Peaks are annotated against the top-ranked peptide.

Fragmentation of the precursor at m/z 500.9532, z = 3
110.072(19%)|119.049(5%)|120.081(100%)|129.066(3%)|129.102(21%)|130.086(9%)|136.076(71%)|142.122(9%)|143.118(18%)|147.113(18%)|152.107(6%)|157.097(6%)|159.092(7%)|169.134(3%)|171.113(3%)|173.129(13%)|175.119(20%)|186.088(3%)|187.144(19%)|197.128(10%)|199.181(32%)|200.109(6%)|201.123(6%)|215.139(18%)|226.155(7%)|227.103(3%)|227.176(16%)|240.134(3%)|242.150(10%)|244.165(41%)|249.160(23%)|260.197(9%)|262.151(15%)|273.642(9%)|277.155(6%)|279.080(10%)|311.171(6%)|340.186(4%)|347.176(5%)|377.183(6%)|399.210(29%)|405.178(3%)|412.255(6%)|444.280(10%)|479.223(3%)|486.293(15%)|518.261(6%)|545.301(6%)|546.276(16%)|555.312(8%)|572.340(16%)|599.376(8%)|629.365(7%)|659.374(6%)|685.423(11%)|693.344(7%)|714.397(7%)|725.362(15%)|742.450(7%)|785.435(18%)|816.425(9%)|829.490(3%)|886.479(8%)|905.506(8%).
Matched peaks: y1-H2O = 129.102 | y1-NH3 = 130.086 | immonium Y = 136.076 | y1 = 147.113 | a2 = 199.181 | y2-H2O = 226.155 | b2 = 227.176 | y2 = 244.165 | internal PSGY = 405.178 | b4 = 412.255 | y4 = 444.280 | internal PSGYI = 518.261 | y10 2+ = 545.301 | y5-NH3 = 555.312 | y5 = 572.340 | y6 = 685.423 | b8 = 816.425 | y8 = 905.506
Best candidate: LIGQPSGYIQSLPK (99%)
Formula: C69H113N17O20
Precursor mass error: +2.0 ppm
Backbone bonds with an ion: 8 of 13
Protein: Nucleosome assembly protein 1-like 1 (NEMVEDRAFT_v1g236778, A7RZK7)
Protein positions: 48-61
Taxon: Nematostella vectensis
Order not shown by the fragments: G3-Q4, P5-S6, G7-Y8, S11-L12

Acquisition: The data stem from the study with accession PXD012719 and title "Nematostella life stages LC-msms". Species sampled: Nematostella vectensis. Proteolytic enzyme: trypsin. Measured on Q Exactive (HCD).